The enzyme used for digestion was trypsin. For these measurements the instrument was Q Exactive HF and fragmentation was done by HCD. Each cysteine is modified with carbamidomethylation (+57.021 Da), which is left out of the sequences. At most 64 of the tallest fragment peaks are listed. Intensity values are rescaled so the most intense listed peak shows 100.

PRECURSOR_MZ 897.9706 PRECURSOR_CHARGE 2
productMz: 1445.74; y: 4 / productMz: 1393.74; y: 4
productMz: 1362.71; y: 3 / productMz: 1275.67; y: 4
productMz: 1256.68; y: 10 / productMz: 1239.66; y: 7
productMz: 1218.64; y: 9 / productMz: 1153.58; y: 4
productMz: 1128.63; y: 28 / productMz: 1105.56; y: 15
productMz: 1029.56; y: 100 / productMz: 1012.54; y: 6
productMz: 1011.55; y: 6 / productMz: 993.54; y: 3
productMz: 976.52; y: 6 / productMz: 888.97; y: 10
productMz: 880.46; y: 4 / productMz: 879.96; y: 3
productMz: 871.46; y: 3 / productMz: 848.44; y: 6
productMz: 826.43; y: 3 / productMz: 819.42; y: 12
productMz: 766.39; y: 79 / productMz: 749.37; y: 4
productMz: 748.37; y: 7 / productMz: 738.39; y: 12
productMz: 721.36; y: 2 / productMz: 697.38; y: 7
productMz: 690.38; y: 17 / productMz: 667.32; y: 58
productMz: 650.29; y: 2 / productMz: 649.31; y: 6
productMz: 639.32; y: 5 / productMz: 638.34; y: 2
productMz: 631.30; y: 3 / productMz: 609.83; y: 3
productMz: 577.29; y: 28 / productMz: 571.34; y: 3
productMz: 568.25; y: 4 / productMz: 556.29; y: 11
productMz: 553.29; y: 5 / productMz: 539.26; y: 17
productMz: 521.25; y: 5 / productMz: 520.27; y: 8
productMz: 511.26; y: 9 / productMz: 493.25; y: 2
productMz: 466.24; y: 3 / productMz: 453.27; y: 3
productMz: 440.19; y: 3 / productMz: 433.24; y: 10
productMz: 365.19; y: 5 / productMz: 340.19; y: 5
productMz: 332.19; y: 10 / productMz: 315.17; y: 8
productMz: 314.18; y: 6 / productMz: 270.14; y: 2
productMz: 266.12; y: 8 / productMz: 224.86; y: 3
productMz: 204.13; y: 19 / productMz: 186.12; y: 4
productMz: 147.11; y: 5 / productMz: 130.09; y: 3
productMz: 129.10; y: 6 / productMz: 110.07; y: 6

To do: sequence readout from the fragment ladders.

Precursor: m/z 897.9706; charge: 2+; neutral mass: 1793.927 Da.

y ladder (C-terminus first), start = water + proton (19.018):
y1 147.11: +128.09 = K
y2 204.13: +57.02 = G
y3 332.19: +128.06 = Q
y4 433.24: +101.05 = T
y5 520.27: +87.03 = S
y6 577.29: +57.02 = G
y7 690.38: +113.09 = L/I
y8 819.42: +129.04 = E
y10 1029.56: +210.14 = perhaps L/I + P (order unknown)
y11 1128.63: +99.07 = V
y12 1256.68: +128.05 = Q
y13 1393.74: +137.06 = H
Beyond the last y ion, up to the whole peptide (MH+): 401.19 = a stretch that the mass alone does not identify

b-ion series, N-terminus onward, starting at 1.007 (a proton):
b(n) 539.26: +538.25 = a stretch that the mass alone does not identify
b(n) 667.32: +128.06 = Q
b(n) 766.39: +99.07 = V
b(n) 976.52: +210.13 = perhaps L/I + P (order unknown)
b(n) 1105.56: +129.04 = E
b(n) 1218.64: +113.08 = L/I
b(n) 1275.67: +57.03 = G
b(n) 1362.71: +87.04 = S

That gives <401.19>HQV<210.13>ELGSTQGK; these steps do not settle the rest. L = Leu or Ile.

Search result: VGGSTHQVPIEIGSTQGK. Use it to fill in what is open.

VGGST weighs 401.191, for the gap of 401.19.
PI weighs 210.137, for the gap of 210.13.
Total: 1793.927 Da calculated, 1793.927 Da from the precursor.

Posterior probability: 99%
Fragment matches:
147.11 → y(1)
204.13 → y(2)
332.19 → y(3)
433.24 → y(4)
520.27 → y(5)
577.29 → y(6)
690.38 → y(7)
819.42 → y(8)
1029.56 → y(10)
1128.63 → y(11)
1256.68 → y(12)
1393.74 → y(13)
697.38 → y(13)(2+)
848.44 → y(17)(2+)
539.26 → b(6)
667.32 → b(7)
766.39 → b(8)
976.52 → b(10)
1105.56 → b(11)
553.29 → b(11)(2+)
1218.64 → b(12)
609.83 → b(12)(2+)
1275.67 → b(13)
638.34 → b(13)(2+)
1362.71 → b(14)
130.09 → y(1)-17
314.18 → y(3)-18
315.17 → y(3)-17
1011.55 → y(10)-18
1012.54 → y(10)-17
1239.66 → y(12)-17
521.25 → b(6)-18
649.31 → b(7)-18
650.29 → b(7)-17
748.37 → b(8)-18
1445.74 → b(15)-18
129.10 → a(2)
186.12 → a(3)
511.26 → a(6)
639.32 → a(7)
738.39 → a(8)
888.97 → prec-18(2+)
266.12 → HQ internal
340.19 → PIE internal
365.19 → HQV internal
453.27 → PIEI internal
466.24 → THQV internal
110.07 → imm(H)